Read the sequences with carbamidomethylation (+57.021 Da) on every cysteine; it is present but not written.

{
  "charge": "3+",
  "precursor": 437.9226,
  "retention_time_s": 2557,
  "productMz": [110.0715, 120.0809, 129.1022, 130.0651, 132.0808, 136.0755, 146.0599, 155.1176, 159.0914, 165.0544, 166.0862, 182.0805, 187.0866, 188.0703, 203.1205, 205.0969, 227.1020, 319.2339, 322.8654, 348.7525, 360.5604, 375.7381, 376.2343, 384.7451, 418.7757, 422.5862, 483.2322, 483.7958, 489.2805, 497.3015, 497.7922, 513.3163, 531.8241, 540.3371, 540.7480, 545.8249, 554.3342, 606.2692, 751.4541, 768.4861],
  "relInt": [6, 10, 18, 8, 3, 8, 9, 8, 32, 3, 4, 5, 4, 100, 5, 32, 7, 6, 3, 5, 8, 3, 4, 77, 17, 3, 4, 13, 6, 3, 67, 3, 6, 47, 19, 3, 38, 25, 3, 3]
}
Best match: LVRRKDPELW
Probability correct: 90%
Mods: none | Molecular formula: C60H98N18O15 | Precursor error: +0.1 ppm | Explained intensity: 45% | Bonds covered: 3 of 9 | Protein match: Clathrin heavy chain 1 (CLTC, Q00610) | Position in protein: 947-956 | Measured neutral mass: 1310.746 Da
Peak identities:
Imm-W: 159.0914
y1-H2O: 187.0866
y1: 205.0969
internal PE: 227.1020
b6-H2O^2+: 375.7381
b6-NH3^2+: 376.2343
b6^2+: 384.7451
b8-NH3^2+: 489.2805
b8^2+: 497.7922
b9-NH3^2+: 545.8249
b9^2+: 554.3342
b6-NH3: 751.4541
b6: 768.4861

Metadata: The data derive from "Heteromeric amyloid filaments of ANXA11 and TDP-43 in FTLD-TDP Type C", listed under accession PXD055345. Sample species: Homo sapiens. Experimental condition: material: prefrontal cortex, sarkosyl-insoluble filament extract; clinical group: FTLD-TDP type C; extract: sarkosyl-insoluble, chymotrypsin digest; fraction: 4. Protease for the digest: chymotrypsin. The mass spectrometer used was Q Exactive Plus, with HCD as the fragmentation method.